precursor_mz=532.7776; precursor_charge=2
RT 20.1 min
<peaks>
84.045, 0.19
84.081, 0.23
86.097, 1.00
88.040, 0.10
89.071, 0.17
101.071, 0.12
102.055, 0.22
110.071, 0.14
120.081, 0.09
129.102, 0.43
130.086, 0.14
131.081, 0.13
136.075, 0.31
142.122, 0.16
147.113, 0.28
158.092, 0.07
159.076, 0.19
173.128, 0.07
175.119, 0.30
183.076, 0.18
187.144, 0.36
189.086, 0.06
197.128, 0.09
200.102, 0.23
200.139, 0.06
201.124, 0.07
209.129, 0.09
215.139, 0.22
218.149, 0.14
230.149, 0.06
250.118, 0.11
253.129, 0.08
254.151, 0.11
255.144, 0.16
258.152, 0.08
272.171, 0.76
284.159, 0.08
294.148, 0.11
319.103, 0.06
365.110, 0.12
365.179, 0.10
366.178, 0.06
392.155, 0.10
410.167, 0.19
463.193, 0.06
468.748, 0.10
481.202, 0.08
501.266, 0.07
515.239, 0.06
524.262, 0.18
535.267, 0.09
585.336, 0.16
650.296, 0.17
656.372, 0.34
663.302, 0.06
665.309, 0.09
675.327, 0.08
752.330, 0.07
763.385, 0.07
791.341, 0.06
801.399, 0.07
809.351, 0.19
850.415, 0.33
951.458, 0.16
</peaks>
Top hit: ITSIDTSEAK
How sure: secure
Calculated monoisotopic mass: 1063.5397 Da; Precursor mass error: +0.9 ppm; Backbone bonds with an ion: 7 of 9; Source protein: Xanthine dehydrogenase/oxidase (Xdh, P22985); Location: 617-626; Neutral mass: 1063.541 Da; Order not fixed by the main ion series: T6-E8
Fragment assignments:
y1 147.113
y2 218.149
y5 535.267
y6 650.296
y7 763.385
y8 850.415
y9 951.458
b2 215.139
y1-H2O 129.102
y1-NH3 130.086
y2-H2O 200.139
y2-NH3 201.124
b2-H2O 197.128
b3-H2O 284.159
a2 187.144
precursor-NH3^2+ 524.262
imm(E-H2O) 84.045
imm(K-NH3) 84.081
imm(L/I) 86.097
imm(D) 88.040
imm(E) 102.055

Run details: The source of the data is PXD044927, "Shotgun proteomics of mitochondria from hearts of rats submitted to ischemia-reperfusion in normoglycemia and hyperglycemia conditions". Origin (species): Rattus norvegicus. Experimental condition: material: cardiac mitochondria; treatment: ex vivo ischemia-reperfusion; medium: hyperglycemic Krebs-Henseleit buffer. Cleavage enzyme: trypsin. Acquisition was done on Q Exactive HF.